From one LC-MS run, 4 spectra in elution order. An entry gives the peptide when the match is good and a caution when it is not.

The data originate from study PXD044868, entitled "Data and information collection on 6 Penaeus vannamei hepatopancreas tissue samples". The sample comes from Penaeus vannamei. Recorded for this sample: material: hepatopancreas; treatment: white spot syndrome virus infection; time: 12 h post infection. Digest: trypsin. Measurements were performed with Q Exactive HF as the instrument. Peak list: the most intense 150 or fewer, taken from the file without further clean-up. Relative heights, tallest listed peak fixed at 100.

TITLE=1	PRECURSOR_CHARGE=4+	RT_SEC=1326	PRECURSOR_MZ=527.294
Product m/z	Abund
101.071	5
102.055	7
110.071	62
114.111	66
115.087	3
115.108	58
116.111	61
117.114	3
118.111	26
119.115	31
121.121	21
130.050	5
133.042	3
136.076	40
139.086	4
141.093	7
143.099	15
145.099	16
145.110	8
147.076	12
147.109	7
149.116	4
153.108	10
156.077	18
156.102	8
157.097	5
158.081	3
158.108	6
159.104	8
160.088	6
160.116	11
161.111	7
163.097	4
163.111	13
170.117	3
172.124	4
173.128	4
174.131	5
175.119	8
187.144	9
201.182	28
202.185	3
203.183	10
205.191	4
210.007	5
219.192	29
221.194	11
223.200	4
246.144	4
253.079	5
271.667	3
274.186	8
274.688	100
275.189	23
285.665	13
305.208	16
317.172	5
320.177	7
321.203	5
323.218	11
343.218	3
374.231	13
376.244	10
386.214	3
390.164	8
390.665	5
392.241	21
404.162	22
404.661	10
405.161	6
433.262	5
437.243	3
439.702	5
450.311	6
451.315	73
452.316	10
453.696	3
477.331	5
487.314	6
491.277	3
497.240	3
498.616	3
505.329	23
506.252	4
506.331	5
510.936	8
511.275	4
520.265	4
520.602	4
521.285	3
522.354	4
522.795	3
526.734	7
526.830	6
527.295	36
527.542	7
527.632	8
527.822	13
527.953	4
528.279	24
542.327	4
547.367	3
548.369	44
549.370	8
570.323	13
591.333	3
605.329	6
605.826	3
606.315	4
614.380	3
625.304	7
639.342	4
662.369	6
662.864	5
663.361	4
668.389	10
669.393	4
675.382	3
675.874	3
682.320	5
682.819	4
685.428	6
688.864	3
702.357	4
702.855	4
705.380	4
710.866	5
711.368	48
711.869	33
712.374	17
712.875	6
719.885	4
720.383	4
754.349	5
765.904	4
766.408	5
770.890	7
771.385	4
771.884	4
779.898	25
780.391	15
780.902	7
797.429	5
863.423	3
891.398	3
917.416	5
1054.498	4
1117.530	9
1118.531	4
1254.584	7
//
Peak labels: 451.315 (y1), 548.369 (y2), 274.688 (y2++), 685.428 (y3), 343.218 (y3++), 591.333 (y7++), 437.243 (y8+++), 719.885 (y9++), 392.241 (b1), 505.329 (b2), 668.389 (b3), 797.429 (b4), 605.329 (b7++), 711.368 (b9++), 779.898 (b10++), 520.265 (b10+++), 487.314 (b2-H2O), 702.357 (b9-H2O++), 702.855 (b9-NH3++), 770.890 (b10-H2O++), 477.331 (a2), 522.795 (precursor-H2O++++), 527.295 (precursor++++), 497.240 (int QRPN[Deamidated]), 101.071 (Imm-Q), 102.055 (Imm-E), 110.071 (Imm-H), 136.076 (Imm-Y), 114.111 (tag reporter), 115.108 (tag reporter), 116.111 (tag reporter), 117.114 (tag reporter), 118.111 (tag reporter), 119.115 (tag reporter), 121.121 (tag reporter), 275.189 (y2++ M+1), 452.316 (y1 M+1), 506.331 (b2 M+1), 520.602 (b10+++ M+1), 527.542 (precursor++++ M+1), 549.370 (y2 M+1), 605.826 (b7++ M+1), 669.393 (b3 M+1), 711.869 (b9++ M+1), 712.374 (b9++ M+2), 712.875 (b9++ M+3), 720.383 (y9++ M+1), 771.385 (b10-H2O++ M+1), 771.884 (b10-H2O++ M+2)
Leading candidate: [iTRAQ8plex]-SLYEQQRPN[Deamidated]HPK[iTRAQ8plex]
Conf.: fairly high

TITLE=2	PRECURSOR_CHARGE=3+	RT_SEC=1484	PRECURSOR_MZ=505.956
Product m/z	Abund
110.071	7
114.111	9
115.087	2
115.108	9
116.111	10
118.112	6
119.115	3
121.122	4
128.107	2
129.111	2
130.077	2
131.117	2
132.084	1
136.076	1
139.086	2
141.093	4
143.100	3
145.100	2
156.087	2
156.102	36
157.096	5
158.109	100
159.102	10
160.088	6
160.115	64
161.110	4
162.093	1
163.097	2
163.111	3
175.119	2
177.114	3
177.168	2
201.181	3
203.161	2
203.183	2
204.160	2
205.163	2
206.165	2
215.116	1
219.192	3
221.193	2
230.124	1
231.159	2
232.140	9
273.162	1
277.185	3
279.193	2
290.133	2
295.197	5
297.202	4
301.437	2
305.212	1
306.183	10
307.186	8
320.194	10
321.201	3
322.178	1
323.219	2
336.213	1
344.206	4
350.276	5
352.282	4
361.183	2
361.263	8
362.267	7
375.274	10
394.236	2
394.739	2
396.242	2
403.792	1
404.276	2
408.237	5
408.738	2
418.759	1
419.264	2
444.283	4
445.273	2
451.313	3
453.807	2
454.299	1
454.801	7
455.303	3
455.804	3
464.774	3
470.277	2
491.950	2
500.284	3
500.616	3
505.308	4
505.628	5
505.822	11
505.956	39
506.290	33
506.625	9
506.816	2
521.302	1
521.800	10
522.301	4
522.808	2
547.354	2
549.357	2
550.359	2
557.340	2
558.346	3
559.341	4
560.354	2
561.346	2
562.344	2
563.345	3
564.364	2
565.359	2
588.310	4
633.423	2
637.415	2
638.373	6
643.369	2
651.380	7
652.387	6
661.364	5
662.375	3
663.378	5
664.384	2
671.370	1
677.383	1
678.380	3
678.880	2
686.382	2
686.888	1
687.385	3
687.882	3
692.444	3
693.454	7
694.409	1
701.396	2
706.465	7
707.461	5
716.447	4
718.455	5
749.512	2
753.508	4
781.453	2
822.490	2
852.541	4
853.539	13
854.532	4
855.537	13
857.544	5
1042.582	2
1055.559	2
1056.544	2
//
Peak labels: 175.119 (y1), 232.140 (y2), 361.183 (y3), 588.310 (y5), 701.396 (y6), 1055.559 (y9), 231.159 (b1++), 344.206 (b3++), 408.237 (b4++), 464.774 (b5++), 1042.582 (b6), 521.800 (b6++), 671.370 (b9++), 215.116 (y2-NH3), 500.284 (precursor-NH3+++), 505.956 (precursor+++), 305.212 (intact tag), 114.111 (tag reporter), 115.108 (tag reporter), 116.111 (tag reporter), 118.112 (tag reporter), 119.115 (tag reporter), 121.122 (tag reporter), 408.738 (b4++ M+1), 500.616 (precursor-NH3+++ M+1), 506.290 (precursor+++ M+1), 506.625 (precursor+++ M+2), 522.301 (b6++ M+1), 522.808 (b6++ M+2)
Leading candidate: [iTRAQ8plex]-RPEQINIEGR
Conf.: medium

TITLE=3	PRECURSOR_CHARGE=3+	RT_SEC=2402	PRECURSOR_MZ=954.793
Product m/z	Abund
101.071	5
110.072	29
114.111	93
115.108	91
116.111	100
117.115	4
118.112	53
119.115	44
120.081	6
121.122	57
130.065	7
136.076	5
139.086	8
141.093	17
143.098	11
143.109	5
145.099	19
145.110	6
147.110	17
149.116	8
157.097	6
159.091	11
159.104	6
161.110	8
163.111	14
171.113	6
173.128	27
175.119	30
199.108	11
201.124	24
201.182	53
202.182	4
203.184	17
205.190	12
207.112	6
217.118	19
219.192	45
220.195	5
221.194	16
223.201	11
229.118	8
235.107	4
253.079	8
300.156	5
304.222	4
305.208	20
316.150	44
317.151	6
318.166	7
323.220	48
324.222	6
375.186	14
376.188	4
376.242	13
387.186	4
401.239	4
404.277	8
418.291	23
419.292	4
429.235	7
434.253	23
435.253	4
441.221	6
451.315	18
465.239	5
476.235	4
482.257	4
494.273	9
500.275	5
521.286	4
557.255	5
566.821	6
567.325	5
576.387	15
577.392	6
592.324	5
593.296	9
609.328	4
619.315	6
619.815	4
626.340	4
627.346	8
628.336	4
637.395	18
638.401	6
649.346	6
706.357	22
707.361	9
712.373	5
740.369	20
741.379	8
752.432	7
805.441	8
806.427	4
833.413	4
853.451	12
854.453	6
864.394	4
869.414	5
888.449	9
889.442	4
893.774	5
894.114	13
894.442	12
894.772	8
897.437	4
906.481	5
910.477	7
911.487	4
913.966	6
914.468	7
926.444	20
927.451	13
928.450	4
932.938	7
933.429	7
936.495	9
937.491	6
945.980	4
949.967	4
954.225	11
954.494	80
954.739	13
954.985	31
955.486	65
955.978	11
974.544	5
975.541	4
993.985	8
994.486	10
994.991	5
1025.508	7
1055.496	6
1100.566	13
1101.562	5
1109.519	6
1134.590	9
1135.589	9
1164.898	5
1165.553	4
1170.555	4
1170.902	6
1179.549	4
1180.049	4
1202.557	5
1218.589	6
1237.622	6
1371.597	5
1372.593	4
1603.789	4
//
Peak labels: 451.315 (y1), 637.395 (y2), 752.432 (y3), 1100.566 (y6), 1237.622 (y7), 619.315 (y7++), 864.394 (y11++), 932.938 (y12++), 201.124 (b2), 316.150 (b3), 429.235 (b4), 500.275 (b5), 628.336 (b6), 1109.519 (y15-NH3++), 482.257 (b5-H2O), 173.128 (a2), 401.239 (a4), 300.156 (int DLA), 101.071 (Imm-Q), 110.072 (Imm-H), 136.076 (Imm-Y), 159.091 (Imm-W), 114.111 (tag reporter), 115.108 (tag reporter), 116.111 (tag reporter), 117.115 (tag reporter), 118.112 (tag reporter), 119.115 (tag reporter), 121.122 (tag reporter), 317.151 (b3 M+1), 619.815 (y7++ M+1), 638.401 (y2 M+1), 1101.562 (y6 M+1)
Leading candidate: SLDLAQQELHC[Carbamidomethyl]C[Carbamidomethyl]GIHGYQDWK[iTRAQ8plex]
Conf.: high
Taxon: Penaeus vannamei

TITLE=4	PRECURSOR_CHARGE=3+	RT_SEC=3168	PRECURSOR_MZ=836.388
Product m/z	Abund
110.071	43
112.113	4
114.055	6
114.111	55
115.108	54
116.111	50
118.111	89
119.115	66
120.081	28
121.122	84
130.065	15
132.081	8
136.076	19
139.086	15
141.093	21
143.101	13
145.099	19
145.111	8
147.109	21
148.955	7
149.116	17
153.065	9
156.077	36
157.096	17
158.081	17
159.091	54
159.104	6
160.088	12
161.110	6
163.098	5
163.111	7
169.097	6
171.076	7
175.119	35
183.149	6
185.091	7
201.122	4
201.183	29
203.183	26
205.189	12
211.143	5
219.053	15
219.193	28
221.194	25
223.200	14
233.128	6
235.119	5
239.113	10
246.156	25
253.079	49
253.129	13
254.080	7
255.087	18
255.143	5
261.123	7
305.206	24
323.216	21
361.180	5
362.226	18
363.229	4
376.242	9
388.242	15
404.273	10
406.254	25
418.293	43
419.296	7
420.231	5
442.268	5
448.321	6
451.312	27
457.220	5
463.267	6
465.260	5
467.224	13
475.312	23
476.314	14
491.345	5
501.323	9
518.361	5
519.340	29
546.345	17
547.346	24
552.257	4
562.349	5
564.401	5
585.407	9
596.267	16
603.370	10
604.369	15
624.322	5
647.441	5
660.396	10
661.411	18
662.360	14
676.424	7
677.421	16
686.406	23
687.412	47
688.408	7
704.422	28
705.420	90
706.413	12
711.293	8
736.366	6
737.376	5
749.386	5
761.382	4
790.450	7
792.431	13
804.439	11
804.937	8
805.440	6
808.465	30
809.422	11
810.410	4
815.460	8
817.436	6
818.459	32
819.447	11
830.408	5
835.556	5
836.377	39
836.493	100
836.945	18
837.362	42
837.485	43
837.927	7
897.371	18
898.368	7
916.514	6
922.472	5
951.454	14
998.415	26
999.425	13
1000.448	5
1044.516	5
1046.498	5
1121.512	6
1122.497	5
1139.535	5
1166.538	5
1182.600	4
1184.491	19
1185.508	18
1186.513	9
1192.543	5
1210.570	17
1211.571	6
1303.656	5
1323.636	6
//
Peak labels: 175.119 (y1), 467.224 (y3), 596.267 (y4), 711.293 (y5), 897.371 (y6), 998.415 (y7), 1184.491 (y8), 418.293 (b1), 547.346 (b2), 662.360 (b3), 749.386 (b4), 951.454 (b6), 1139.535 (b8), 1210.570 (b9), 1323.636 (b10), 1121.512 (b8-H2O), 1122.497 (b8-NH3), 1192.543 (b9-H2O), 519.340 (a2), 136.076 (Imm-Y), 159.091 (Imm-W), 114.111 (tag reporter), 115.108 (tag reporter), 116.111 (tag reporter), 118.111 (tag reporter), 119.115 (tag reporter), 121.122 (tag reporter), 419.296 (b1 M+1), 898.368 (y6 M+1), 999.425 (y7 M+1), 1211.571 (b9 M+1)
Leading candidate: [iTRAQ8plex]-LEDSSN[Deamidated]STAIWTWDEYER
Conf.: high
Taxon: Penaeus vannamei